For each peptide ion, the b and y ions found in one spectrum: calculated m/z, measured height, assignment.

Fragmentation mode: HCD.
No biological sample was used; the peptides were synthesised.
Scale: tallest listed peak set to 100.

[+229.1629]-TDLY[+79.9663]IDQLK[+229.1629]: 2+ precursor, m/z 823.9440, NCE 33
331.22 31 b1
376.28 96 y1
446.24 98 b2
489.36 24 y2
559.33 24 b3
617.42 100 y3
732.45 24 y4
802.36 26 b4
845.53 18 y5
915.44 11 b5
1030.47 57 b6
1088.56 9 y6
1158.53 10 b7
1201.64 24 y7
1271.61 17 b8
1316.67 10 y8

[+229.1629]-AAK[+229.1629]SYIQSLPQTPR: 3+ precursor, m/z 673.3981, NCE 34
175.12 19 y1
272.17 22 y2
299.67 10 y5^2+
301.21 16 b1
365.25 12 b3^2+
372.24 7 b2
373.22 5 y3
408.77 24 b4^2+
490.30 78 b5^2+
501.28 3 y4
546.84 59 b6^2+
598.33 66 y5
610.87 68 b7^2+
654.39 100 b8^2+
710.93 56 b9^2+
729.50 1 b3
759.46 2 b10^2+
798.45 21 y7
823.49 10 b11^2+
823.97 10 y12^2+
859.49 13 y13^2+
874.01 6 b12^2+
922.54 6 b13^2+
926.51 23 y8
979.60 3 b5
1039.59 9 y9
1092.68 2 b6
1202.65 3 y10
1220.74 1 b7
1289.68 5 y11
1307.77 2 b8
1420.86 2 b9

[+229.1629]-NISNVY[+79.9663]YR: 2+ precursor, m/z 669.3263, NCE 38
175.12 100 y1
338.18 17 y2
344.21 97 b1
457.30 37 b2
544.33 23 b3
581.21 13 y3
658.37 73 b4
680.28 10 y4
757.44 50 b5
794.32 13 y5
881.36 35 y6
994.44 15 y7
1000.47 16 b6
1163.53 18 b7

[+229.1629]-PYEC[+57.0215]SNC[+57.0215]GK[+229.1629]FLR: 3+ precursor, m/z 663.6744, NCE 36
175.12 100 y1
288.20 6 y2
425.28 8 y5^2+
490.29 28 b2
562.32 12 y7^2+
605.83 6 y8^2+
619.33 49 b3
685.85 31 y9^2+
750.37 18 y10^2+
777.88 27 b9^2+
779.36 14 b4
831.90 23 y11^2+
849.55 11 y5
851.41 21 b10^2+
866.39 15 b5
907.95 67 b11^2+
980.43 15 b6
1123.62 9 y7
1210.66 12 y8
1370.69 13 y9
1499.73 12 y10
1662.79 9 y11

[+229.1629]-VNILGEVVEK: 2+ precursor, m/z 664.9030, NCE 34
147.11 31 y1
276.16 28 y2
329.24 4 b1
375.22 25 y3
443.28 6 b2
556.37 29 b3
669.45 26 b4
726.47 15 b5
855.51 100 b6
954.58 70 b7
1053.65 37 b8
1182.69 15 b9